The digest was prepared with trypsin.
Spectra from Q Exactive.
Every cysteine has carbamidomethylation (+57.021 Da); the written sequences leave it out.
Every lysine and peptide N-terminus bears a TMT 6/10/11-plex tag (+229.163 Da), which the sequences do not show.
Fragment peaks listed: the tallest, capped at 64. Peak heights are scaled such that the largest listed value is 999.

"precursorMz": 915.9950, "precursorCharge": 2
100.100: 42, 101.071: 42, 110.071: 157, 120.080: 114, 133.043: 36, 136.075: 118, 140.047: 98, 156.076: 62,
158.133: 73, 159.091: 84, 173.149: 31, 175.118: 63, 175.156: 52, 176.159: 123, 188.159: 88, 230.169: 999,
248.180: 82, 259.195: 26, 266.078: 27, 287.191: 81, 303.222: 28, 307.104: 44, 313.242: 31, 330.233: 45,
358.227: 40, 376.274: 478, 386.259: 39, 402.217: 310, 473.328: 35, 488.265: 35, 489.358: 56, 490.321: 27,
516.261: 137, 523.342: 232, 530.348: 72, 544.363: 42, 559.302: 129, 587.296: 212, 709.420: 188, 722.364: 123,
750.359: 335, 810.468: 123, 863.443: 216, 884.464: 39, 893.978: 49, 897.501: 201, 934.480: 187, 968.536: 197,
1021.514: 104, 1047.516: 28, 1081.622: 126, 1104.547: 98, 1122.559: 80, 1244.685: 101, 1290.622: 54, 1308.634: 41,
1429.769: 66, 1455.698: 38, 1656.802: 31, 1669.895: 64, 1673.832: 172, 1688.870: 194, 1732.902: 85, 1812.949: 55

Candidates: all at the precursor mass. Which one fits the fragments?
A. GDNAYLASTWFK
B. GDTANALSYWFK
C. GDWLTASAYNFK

Answer: A
Per candidate, the matched b and y ions number 20 for A, 9 for B and 7 for C.

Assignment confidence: high, 99%
Peak labels: 120.08 is immonium F, 136.08 is immonium Y, 159.09 is immonium W, 230.17 is tag ion, 259.20 is a1, 287.19 is b1, 376.27 is y1, 402.22 is b2, 488.27 is a3, 516.26 is b3, 523.34 is y2, 559.30 is a4, 587.30 is b4, 709.42 is y3, 722.36 is a5, 750.36 is b5, 810.47 is y4, 863.44 is b6, 897.50 is y5, 934.48 is b7, 968.54 is y6, 1021.51 is b8, 1081.62 is y7, 1104.55 is b9-H2O, 1122.56 is b9, 1244.69 is y8, 1290.62 is b10-H2O, 1308.63 is b10, 1429.77 is y10, 1455.70 is b11